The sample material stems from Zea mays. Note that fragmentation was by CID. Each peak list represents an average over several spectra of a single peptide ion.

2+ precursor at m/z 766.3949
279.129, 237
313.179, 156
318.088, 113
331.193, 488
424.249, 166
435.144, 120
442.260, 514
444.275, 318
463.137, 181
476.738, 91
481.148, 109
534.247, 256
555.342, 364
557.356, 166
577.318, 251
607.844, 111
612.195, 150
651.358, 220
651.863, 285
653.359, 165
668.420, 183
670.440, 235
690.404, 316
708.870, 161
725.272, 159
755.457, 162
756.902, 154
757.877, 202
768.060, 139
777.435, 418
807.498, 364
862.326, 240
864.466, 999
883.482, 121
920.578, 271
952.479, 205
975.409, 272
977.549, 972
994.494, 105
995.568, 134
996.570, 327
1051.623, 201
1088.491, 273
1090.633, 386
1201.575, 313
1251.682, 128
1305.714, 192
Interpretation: N[Deamidated]DSYMLHLILPSK
Confidence: very high, 99%
Calculated mass: 1530.7752 Da
Matched intensity: 40%
Stretches of unproven order: P11-K13
Ions assigned:
- y3, 331.193
- y4, 444.275
- y5, 557.356
- y6, 670.440
- y7, 807.498
- y8, 920.578
- y9, 1051.623
- y10^2, 607.844
- y11^2, 651.358
- y12^2, 708.870
- b3, 318.088
- b4, 481.148
- b6, 725.272
- b7, 862.326
- b8, 975.409
- b9, 1088.491
- b10, 1201.575
- y3-H2O, 313.179
- b4-H2O, 463.137
- precursor-NH3^2, 757.877
- y11^2+i, 651.863